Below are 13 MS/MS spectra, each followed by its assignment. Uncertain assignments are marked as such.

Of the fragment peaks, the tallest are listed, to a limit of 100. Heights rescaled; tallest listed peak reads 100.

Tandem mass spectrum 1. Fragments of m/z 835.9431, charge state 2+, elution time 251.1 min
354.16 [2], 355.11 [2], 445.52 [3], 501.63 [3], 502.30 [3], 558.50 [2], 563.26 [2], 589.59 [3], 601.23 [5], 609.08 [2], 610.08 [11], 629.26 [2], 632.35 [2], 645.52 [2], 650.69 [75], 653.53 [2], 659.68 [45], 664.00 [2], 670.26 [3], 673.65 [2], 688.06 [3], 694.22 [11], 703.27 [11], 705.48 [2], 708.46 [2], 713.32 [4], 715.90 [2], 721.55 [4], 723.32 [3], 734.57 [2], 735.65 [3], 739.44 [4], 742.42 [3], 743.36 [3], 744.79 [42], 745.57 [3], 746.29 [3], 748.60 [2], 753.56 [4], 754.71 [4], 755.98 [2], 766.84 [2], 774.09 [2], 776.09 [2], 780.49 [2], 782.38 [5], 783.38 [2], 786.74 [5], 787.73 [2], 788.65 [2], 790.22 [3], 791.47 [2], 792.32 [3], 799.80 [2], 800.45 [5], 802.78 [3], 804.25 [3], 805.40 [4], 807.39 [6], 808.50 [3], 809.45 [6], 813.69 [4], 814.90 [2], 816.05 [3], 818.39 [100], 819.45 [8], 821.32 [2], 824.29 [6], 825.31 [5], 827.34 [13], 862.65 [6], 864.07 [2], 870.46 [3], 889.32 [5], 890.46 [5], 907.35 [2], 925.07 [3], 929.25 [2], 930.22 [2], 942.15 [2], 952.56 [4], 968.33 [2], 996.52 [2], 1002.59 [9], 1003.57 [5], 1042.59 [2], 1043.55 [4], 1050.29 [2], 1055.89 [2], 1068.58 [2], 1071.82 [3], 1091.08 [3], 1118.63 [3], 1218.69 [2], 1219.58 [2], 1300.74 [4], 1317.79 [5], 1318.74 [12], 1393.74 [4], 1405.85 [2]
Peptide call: [TMT6plex]-QAAELFLDTVSTF
Assignment confidence: favoured
Neutral mass: 1669.872 Da
Annotation:
354.16 → y_3
629.26 → b_4
742.42 → b_5
782.38 → y_7
783.38 → y_7 isotope
1002.59 → b_7
1003.57 → b_7 isotope
1218.69 → b_9
1300.74 → b_10-NH3
1317.79 → b_10

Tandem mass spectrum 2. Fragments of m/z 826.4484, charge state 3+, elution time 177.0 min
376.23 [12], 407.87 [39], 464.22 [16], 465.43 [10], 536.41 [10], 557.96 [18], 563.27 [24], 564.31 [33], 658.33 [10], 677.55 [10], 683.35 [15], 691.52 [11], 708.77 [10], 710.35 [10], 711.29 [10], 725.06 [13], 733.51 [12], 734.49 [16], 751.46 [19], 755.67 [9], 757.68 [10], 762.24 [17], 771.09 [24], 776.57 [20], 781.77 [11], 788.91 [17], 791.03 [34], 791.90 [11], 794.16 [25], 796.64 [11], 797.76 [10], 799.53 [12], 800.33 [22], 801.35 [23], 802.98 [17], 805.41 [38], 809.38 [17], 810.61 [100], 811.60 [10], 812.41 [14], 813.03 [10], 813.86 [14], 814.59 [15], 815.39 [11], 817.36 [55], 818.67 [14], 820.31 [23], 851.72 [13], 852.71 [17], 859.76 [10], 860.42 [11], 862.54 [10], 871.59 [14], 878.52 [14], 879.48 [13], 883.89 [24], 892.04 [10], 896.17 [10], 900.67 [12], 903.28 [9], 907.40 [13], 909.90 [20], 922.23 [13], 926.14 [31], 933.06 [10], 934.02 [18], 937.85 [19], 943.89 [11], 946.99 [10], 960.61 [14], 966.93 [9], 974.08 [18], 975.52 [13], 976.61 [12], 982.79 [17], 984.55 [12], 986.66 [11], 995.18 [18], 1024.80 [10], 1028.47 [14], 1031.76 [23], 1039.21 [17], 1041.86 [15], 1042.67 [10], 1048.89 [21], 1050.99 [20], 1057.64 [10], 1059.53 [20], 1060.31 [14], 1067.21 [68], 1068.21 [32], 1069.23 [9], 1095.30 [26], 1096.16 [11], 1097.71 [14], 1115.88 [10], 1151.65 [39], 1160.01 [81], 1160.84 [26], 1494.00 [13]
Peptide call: [TMT6plex]-IGLLGYNATTENADRVAEALR at M+1
Assignment confidence: secure
Molecular formula: C104[13C]4H179N30[15N]O35
Bonds covered: 13 of 20
Source protein: Alanine--glyoxylate aminotransferase (Agxt, P09139)
Neutral mass: 2476.323 Da (M+1 peak)
Annotation:
407.87 → y_7++
557.96 → y_10++
658.33 → y_6
683.35 → b_5
814.59 → y_7
820.31 → p-H2O+++
909.90 → b_15++
926.14 → y_17++
960.61 → b_7
982.79 → y_18++
995.18 → b_17++
1039.21 → y_19++
1059.53 → b_18++
1067.21 → y_20++
1095.30 → b_19++
1151.65 → b_20++

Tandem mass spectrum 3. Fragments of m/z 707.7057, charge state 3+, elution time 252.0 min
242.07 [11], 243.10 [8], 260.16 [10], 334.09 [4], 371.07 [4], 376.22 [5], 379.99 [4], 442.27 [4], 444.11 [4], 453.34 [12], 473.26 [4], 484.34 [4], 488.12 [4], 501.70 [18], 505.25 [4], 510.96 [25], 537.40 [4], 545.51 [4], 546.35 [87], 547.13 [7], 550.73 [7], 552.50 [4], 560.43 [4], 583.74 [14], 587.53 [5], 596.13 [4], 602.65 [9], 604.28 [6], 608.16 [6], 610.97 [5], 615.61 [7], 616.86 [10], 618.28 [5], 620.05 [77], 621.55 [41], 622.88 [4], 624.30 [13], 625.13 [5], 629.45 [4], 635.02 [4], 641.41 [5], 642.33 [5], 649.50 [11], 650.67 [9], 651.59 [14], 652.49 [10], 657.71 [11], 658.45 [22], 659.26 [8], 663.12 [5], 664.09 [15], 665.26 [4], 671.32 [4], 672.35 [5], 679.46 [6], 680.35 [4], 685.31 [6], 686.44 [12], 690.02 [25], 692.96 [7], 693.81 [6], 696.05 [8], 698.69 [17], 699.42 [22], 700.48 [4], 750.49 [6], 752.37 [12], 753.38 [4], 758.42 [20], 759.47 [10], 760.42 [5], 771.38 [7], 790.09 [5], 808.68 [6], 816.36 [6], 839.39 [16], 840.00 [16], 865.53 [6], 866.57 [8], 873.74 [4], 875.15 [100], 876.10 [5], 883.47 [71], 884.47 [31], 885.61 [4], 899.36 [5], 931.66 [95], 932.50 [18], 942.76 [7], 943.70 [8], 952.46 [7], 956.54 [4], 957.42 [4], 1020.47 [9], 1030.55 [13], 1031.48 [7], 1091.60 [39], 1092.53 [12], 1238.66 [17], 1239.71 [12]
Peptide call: [TMT6plex]-DGVGTVFDAFPDQVAIQL
Assignment confidence: probable
Molecular formula: C94[13C]4H150N21[15N]O30
Mass error: -1.9 ppm
Bonds covered: 8 of 17
Source protein: Glycogen phosphorylase, liver form (Pygl, P09811)
Neutral mass: 2120.095 Da
Annotation:
260.16 → y_2
453.34 → b_7++
473.26 → a_3
510.96 → b_8++
546.35 → b_9++
620.05 → b_10++
641.41 → b_5-H2O
758.42 → b_6
759.47 → b_6 isotope
839.39 → b_14++
865.53 → y_8-H2O
875.15 → b_15++
883.47 → y_8
884.47 → y_8 isotope
931.66 → b_16++
1020.47 → b_8
1030.55 → y_9
1031.48 → y_9 isotope
1091.60 → b_9
1092.53 → b_9 isotope
1238.66 → b_10
1239.71 → b_10 isotope

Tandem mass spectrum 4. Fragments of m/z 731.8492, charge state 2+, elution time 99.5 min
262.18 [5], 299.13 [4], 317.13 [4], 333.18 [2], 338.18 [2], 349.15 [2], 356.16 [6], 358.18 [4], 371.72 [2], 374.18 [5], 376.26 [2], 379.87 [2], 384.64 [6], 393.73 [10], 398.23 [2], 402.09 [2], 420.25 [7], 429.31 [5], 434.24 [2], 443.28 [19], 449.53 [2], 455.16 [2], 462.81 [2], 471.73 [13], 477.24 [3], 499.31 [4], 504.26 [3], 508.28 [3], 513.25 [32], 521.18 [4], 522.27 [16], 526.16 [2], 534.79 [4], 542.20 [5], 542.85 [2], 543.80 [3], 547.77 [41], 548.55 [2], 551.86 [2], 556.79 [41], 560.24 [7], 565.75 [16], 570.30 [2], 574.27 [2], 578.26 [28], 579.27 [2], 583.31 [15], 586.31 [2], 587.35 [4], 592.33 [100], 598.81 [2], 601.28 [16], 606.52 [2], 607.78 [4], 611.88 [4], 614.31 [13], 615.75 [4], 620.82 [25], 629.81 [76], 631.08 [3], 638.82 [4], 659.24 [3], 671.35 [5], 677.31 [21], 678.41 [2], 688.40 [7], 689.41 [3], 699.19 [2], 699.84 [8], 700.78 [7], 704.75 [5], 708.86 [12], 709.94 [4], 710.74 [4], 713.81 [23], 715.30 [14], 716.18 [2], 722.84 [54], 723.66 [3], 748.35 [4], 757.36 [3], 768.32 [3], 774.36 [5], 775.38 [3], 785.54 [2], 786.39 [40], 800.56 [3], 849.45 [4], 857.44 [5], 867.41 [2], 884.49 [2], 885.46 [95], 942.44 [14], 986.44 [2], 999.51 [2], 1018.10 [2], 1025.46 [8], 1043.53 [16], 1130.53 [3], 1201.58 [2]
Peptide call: [TMT6plex]-SC[Carbamidomethyl]HTAVGTSAGW
Assignment confidence: secure
Molecular formula: C59[13C]4H96N17[15N]O20S
Mass error: -2.4 ppm
Bonds covered: 11 of 11
Neutral mass: 1461.684 Da
Annotation:
262.18 → y_2
317.13 → b_1
333.18 → y_3
420.25 → y_4
443.28 → b_6++
471.73 → b_7++
477.24 → b_2
521.18 → y_5
522.27 → b_8++
560.24 → y_6-H2O
565.75 → b_9++
578.26 → y_6
579.27 → y_6 isotope
586.31 → a_3
601.28 → b_10++
614.31 → b_3
620.82 → b_11-H2O++
629.81 → b_11++
659.24 → y_7-H2O
677.31 → y_7
678.41 → y_7 isotope
715.30 → b_4
716.18 → b_4 isotope
722.84 → p-H2O++
748.35 → y_8
768.32 → b_5-H2O
786.39 → b_5
849.45 → y_9
857.44 → a_6
867.41 → b_6-H2O
885.46 → b_6
942.44 → b_7
986.44 → y_10
1025.46 → b_8-H2O
1043.53 → b_8
1130.53 → b_9
1201.58 → b_10

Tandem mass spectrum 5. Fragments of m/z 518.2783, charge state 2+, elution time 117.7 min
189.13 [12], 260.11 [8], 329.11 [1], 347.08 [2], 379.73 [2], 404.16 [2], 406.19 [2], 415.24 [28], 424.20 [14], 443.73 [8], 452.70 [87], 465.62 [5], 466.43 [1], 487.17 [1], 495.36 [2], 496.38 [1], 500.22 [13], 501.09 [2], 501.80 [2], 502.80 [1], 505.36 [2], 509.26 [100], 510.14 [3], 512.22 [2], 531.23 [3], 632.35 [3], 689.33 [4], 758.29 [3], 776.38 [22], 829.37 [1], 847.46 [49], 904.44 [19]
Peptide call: [TMT6plex]-VSDTGSAGL
Assignment confidence: secure
Molecular formula: C40[13C]4H75N10[15N]O17
Mass error: -2.6 ppm
Bonds covered: 5 of 8
Source protein: Protein disulfide-isomerase A3 (Pdia3, P11598)
Neutral mass: 1034.542 Da
Annotation:
189.13 → y_2
260.11 → y_3
505.36 → y_6
509.26 → p-H2O++
531.23 → b_3
632.35 → b_4
758.29 → b_6-H2O
776.38 → b_6
829.37 → b_7-H2O
847.46 → b_7
904.44 → b_8

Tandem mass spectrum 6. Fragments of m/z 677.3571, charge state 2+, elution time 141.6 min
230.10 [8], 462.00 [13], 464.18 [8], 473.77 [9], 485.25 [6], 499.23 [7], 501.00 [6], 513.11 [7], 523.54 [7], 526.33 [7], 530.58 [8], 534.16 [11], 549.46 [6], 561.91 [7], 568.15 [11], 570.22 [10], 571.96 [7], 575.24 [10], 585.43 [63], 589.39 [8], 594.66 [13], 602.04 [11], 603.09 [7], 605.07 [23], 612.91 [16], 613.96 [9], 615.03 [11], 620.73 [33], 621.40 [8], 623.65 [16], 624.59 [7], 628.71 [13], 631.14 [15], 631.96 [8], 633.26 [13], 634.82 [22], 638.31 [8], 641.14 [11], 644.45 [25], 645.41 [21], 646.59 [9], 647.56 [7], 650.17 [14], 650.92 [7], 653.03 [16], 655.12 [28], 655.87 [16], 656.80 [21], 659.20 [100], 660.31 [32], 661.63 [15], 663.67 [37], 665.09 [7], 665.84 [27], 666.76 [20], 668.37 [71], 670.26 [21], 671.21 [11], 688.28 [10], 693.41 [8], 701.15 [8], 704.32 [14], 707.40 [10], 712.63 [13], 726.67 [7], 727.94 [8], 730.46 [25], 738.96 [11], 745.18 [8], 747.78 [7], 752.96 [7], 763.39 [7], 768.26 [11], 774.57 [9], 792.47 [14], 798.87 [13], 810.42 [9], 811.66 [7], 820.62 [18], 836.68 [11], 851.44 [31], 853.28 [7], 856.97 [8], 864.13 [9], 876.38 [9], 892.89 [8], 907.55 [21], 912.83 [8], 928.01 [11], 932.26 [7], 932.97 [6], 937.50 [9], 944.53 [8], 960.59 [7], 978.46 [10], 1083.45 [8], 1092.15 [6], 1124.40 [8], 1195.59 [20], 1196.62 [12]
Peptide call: [TMT6plex]-SWFGISGSQR
Assignment confidence: favoured
Neutral mass: 1352.700 Da
Annotation:
485.25 → b_2-H2O
534.16 → y_5
668.37 → p-H2O++
704.32 → y_7
707.40 → b_4
820.62 → b_5
851.44 → y_8
907.55 → b_6

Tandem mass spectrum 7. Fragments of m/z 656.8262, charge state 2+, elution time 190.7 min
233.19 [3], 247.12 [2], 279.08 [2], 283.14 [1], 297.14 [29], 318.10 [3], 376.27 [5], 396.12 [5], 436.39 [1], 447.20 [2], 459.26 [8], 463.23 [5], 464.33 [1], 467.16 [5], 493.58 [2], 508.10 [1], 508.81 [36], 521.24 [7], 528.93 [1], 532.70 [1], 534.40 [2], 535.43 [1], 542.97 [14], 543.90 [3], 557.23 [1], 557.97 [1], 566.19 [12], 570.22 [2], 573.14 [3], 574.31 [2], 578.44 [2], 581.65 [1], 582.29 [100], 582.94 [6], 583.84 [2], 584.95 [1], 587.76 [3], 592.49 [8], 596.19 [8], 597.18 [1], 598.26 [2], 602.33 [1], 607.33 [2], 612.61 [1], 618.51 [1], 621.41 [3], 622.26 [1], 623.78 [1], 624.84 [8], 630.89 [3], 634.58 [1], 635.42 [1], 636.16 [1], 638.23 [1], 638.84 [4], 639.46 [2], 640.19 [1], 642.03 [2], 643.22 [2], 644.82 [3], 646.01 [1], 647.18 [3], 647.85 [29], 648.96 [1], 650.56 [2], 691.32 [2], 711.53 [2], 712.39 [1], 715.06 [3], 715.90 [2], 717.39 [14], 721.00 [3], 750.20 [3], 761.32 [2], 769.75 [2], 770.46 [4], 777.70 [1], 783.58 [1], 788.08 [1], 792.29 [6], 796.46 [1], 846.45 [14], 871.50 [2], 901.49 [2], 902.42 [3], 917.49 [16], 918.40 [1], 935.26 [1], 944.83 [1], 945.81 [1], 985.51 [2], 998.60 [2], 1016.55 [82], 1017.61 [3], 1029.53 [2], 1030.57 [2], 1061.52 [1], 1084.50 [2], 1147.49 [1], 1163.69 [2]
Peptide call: [TMT6plex]-GSFPVEAVM[Oxidation]M
Assignment confidence: probable
Not ruled out: [TMT6plex]-GSFPVEAVMM[Oxidation] - outside chance
The peaks do not settle the modification site.
Molecular formula: C55[13C]4H94N11[15N]O17S2
Mass error: -2.1 ppm
Bonds covered: 6 of 9
Source protein: Pyruvate kinase PKLR (Pklr, P12928)
Neutral mass: 1311.638 Da
Annotation, assuming the first:
279.08 → y_2-H2O
297.14 → y_2
396.12 → y_3
467.16 → y_4
521.24 → b_3
596.19 → y_5
597.18 → y_5 isotope
647.85 → p-H2O++
717.39 → b_5
792.29 → y_7
846.45 → b_6
917.49 → b_7
918.40 → b_7 isotope
1016.55 → b_8
1017.61 → b_8 isotope
1163.69 → b_9

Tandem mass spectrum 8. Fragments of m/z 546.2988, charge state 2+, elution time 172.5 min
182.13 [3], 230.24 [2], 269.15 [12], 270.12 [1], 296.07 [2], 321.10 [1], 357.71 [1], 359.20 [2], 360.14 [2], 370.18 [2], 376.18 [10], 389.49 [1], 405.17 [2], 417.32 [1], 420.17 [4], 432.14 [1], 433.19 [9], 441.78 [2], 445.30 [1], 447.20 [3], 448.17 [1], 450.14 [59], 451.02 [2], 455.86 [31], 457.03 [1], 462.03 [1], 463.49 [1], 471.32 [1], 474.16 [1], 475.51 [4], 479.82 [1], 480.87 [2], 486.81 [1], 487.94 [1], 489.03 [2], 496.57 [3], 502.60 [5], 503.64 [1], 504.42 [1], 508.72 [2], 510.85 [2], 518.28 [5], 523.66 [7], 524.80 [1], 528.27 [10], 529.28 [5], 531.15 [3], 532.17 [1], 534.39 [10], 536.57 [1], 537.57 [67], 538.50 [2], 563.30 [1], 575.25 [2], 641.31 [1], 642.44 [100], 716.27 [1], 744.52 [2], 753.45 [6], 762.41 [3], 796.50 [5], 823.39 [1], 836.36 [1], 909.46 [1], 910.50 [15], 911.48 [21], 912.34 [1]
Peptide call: [TMT6plex]-LADLPGNY
Assignment confidence: probable
Molecular formula: C47[13C]4H79N10[15N]O15
Mass error: -2.9 ppm
Bonds covered: 4 of 7
Neutral mass: 1090.583 Da
Annotation:
182.13 → y_1
433.19 → y_4-NH3
450.14 → y_4
451.02 → y_4 isotope
529.28 → b_3
537.57 → p-H2O++
642.44 → b_4
796.50 → b_6
910.50 → b_7

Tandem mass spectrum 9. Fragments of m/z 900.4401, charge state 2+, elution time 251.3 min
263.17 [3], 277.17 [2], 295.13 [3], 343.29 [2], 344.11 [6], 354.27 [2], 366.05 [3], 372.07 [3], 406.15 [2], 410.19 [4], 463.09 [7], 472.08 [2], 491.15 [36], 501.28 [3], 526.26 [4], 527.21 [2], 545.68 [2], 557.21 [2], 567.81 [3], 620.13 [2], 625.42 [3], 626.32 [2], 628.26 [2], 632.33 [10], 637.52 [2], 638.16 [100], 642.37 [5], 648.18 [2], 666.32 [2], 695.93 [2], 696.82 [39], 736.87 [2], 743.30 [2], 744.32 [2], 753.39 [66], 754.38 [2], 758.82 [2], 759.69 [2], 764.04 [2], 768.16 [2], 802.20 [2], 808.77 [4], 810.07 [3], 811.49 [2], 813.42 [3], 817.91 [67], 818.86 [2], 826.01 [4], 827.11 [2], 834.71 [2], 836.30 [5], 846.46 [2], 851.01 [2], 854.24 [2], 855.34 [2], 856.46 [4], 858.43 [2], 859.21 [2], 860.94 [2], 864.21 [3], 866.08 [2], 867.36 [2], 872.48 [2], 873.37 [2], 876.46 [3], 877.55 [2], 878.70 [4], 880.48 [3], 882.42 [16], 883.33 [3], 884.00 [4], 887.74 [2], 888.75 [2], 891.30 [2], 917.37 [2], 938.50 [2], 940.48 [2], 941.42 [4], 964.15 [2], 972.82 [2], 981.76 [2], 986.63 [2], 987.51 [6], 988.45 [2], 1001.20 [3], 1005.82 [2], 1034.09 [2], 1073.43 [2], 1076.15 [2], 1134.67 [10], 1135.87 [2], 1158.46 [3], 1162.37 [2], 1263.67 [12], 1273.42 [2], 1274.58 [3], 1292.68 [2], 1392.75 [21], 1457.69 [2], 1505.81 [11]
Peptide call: [TMT6plex]-IEGLTDEFEELEF
Assignment confidence: probable
Molecular formula: C79[13C]4H123N14[15N]O29
Mass error: -3.3 ppm
Bonds covered: 6 of 12
Source protein: Acidic leucine-rich nuclear phosphoprotein 32 family member A (Anp32a, P49911)
Neutral mass: 1798.866 Da
Annotation:
277.17 → y_2-H2O
295.13 → y_2
501.28 → a_3
625.42 → b_4-NH3
642.37 → b_4
813.42 → y_6
987.51 → b_7
988.45 → b_7 isotope
1134.67 → b_8
1135.87 → b_8 isotope
1158.46 → y_9
1263.67 → b_9
1392.75 → b_10
1505.81 → b_11

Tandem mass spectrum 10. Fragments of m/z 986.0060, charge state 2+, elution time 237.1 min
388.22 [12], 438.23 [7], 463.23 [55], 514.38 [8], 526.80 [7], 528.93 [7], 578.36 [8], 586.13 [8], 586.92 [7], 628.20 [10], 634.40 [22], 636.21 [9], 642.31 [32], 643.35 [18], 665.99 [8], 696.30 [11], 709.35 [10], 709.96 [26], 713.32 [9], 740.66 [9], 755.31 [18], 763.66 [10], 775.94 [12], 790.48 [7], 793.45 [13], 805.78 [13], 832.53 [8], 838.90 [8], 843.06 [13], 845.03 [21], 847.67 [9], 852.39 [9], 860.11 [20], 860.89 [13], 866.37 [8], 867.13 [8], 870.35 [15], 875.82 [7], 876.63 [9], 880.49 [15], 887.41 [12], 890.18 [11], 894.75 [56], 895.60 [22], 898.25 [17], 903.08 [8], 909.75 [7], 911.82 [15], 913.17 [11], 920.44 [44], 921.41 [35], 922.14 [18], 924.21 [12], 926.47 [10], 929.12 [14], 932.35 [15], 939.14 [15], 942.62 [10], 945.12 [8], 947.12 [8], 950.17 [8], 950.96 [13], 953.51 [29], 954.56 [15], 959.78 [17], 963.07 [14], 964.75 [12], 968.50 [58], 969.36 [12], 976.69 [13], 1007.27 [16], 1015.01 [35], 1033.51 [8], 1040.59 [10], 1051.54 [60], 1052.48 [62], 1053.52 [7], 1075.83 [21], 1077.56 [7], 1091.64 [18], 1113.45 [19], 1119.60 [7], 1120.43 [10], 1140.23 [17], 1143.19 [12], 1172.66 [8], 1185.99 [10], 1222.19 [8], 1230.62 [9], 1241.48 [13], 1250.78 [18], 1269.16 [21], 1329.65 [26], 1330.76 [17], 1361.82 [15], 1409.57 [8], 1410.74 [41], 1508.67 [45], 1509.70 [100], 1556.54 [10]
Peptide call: [TMT6plex]-DAPEPLQAPTC[Carbamidomethyl]VPSLF
Assignment confidence: uncertain
Neutral mass: 1969.997 Da
Annotation:
388.22 → a_2
463.23 → y_4
642.31 → b_4
643.35 → b_4 isotope
852.39 → b_6
920.44 → y_8
1033.51 → b_8-H2O
1051.54 → b_8
1119.60 → y_10
1329.65 → y_12
1330.76 → y_12 isotope
1409.57 → b_11
1508.67 → b_12

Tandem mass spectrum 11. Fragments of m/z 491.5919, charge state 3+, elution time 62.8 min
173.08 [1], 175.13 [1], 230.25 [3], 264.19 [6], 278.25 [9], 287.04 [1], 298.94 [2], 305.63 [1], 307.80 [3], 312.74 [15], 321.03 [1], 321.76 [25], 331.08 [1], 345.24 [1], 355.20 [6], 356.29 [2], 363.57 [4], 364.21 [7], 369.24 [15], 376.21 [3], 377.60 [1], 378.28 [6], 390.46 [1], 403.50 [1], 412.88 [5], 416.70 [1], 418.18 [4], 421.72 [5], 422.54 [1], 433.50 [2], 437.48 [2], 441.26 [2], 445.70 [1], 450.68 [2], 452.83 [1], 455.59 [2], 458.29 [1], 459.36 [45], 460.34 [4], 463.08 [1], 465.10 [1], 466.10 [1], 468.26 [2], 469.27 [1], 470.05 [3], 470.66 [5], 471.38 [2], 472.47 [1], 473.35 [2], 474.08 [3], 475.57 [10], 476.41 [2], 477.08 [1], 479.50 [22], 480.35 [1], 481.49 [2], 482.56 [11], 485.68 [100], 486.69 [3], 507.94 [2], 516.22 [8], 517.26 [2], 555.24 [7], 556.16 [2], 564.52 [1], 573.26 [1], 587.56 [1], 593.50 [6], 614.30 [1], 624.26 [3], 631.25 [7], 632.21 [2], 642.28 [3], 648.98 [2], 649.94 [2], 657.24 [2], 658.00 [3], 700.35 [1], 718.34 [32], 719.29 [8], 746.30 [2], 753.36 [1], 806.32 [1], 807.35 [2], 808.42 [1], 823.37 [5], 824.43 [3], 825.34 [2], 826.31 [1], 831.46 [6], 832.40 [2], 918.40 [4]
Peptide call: [TMT6plex]-TSHSISDGNGLR
Assignment confidence: secure
Molecular formula: C57[13C]4H102N19[15N]O22
Mass error: -2.9 ppm
Bonds covered: 7 of 11
Source protein: Prostaglandin reductase 1 (Ptgr1, P97584)
Neutral mass: 1471.754 Da
Annotation:
278.25 → b_3++
312.74 → b_4-H2O++
321.76 → b_4++
369.24 → b_5-H2O++
378.28 → b_5++
418.18 → b_2
421.72 → b_6++
459.36 → y_4 or y_9++
479.50 → b_7++
485.68 → p-H2O+++
516.22 → y_5
517.26 → y_5 isotope
555.24 → b_3
556.16 → b_3 isotope
624.26 → b_4-H2O
631.25 → y_6
632.21 → y_6 isotope
642.28 → b_4
649.94 → b_11++
718.34 → y_7
719.29 → y_7 isotope
831.46 → y_8
832.40 → y_8 isotope
918.40 → y_9

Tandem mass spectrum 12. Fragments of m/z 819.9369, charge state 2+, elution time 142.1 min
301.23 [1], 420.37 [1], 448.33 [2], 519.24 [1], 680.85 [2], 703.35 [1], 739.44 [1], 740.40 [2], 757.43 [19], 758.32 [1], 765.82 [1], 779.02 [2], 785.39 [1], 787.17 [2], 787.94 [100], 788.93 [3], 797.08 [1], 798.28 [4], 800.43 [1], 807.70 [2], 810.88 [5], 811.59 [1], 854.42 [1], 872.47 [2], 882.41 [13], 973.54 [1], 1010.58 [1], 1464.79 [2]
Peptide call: [TMT6plex]-AFAM[Oxidation]TN[Deamidated]QILVER
Assignment confidence: secure
Molecular formula: C69[13C]4H120N17[15N]O22S
Mass error: -3.5 ppm
Bonds covered: 4 of 11
Source protein: Carbamoyl-phosphate synthase [ammonia], mitochondrial (Cps1, P07756)
Neutral mass: 1637.859 Da
Annotation:
301.23 → b_1
757.43 → y_6
758.32 → y_6 isotope
810.88 → p-H2O++
872.47 → y_7
882.41 → b_6
1464.79 → b_11

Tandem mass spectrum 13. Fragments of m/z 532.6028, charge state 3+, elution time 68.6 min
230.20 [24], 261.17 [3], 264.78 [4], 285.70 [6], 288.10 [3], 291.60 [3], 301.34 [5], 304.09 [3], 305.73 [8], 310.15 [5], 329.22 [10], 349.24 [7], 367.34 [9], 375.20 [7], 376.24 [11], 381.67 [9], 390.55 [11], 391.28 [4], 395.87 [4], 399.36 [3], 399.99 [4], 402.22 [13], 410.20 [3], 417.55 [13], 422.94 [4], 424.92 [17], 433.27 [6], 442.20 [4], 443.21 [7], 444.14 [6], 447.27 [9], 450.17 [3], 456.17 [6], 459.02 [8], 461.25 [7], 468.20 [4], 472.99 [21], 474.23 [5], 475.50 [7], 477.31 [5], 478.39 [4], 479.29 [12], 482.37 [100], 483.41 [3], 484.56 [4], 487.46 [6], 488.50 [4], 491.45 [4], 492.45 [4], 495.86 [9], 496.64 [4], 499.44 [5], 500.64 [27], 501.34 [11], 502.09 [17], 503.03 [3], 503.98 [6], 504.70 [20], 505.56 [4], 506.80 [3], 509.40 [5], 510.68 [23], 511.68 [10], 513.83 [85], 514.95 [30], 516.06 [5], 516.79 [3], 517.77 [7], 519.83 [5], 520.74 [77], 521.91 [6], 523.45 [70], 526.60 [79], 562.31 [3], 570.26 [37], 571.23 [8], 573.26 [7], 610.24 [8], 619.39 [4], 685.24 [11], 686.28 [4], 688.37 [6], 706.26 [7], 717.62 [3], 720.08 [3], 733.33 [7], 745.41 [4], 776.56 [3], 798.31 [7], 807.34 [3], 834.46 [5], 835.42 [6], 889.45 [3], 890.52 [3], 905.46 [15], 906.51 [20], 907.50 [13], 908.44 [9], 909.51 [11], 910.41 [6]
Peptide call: [TMT6plex]-QN[Deamidated]HSTLDPNSPR
Assignment confidence: favoured
Not ruled out: [TMT6plex]-Q[Deamidated]NHSTLDPNSPR - outside chance
The peaks do not settle the modification site.
Neutral mass: 1594.787 Da
Annotation, assuming the first:
305.73 → b_3++
447.27 → b_6-H2O++
472.99 → y_4 or b_2
504.70 → b_7-H2O++
513.83 → b_7++
526.60 → p-H2O+++
570.26 → y_5
571.23 → y_5 isotope
610.24 → b_3
685.24 → y_6
686.28 → y_6 isotope

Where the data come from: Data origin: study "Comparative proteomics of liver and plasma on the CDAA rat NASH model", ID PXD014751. Species sampled: Rattus norvegicus. Recorded for this sample: strain: Han Wistar (RjHan:WI); time: 12 weeks on diet; diet: CDAA and CSAA animals mixed in one TMT plex. The proteins were cleaved with trypsin. Note that the data were acquired on Orbitrap Fusion Lumos with CID fragmentation. Fragment tolerance: 0.5 m/z.